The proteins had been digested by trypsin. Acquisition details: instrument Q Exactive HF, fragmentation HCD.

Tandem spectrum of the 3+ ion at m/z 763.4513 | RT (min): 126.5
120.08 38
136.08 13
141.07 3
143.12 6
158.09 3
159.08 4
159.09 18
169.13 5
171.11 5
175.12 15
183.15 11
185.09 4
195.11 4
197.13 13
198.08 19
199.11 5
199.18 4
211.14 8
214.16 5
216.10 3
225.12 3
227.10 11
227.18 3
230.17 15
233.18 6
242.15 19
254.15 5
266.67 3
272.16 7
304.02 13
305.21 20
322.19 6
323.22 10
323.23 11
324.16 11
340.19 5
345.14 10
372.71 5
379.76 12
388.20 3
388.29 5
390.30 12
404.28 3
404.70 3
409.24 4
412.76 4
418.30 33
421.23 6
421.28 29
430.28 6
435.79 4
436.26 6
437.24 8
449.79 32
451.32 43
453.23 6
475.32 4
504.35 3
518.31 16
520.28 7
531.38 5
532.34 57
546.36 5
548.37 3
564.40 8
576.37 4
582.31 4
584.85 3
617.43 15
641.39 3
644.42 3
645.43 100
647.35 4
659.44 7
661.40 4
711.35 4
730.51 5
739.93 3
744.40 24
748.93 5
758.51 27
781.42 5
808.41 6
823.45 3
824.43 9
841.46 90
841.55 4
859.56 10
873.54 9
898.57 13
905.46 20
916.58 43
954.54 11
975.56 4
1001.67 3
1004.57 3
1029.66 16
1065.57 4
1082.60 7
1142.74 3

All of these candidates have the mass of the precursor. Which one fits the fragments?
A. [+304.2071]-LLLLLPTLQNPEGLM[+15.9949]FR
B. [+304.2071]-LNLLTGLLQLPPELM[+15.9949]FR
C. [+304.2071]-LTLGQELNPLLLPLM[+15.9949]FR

Select B ([+304.2071]-LNLLTGLLQLPPELM[+15.9949]FR). Matched ions (b and y): 5 for A, 16 for B and 5 for C.

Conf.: very strong, 99%
Peaks accounted for:
175.12 y1
322.19 y2
582.31 y4
711.35 y5
808.41 y6
404.70 y6^2
905.46 y7
453.23 y7^2
418.30 b1
532.34 b2
645.43 b3
758.51 b4
859.56 b5
916.58 b6
1029.66 b7
1142.74 b8
158.09 y1-NH3
518.31 y4-CH4SO
647.35 y5-CH4SO
744.40 y6-CH4SO
372.71 y6-CH4SO^2
841.46 y7-CH4SO
421.23 y7-CH4SO^2
954.54 y8-CH4SO
1082.60 y9-CH4SO
841.55 b5-H2O
898.57 b6-H2O
390.30 a1
504.35 a2
617.43 a3
730.51 a4
1001.67 a7
254.15 int LTG-H2O
272.16 int LTG
324.16 int PPE
340.19 int PEL
436.26 int QLPP
437.24 int LPPE
120.08 imm(F)
305.21 whole tag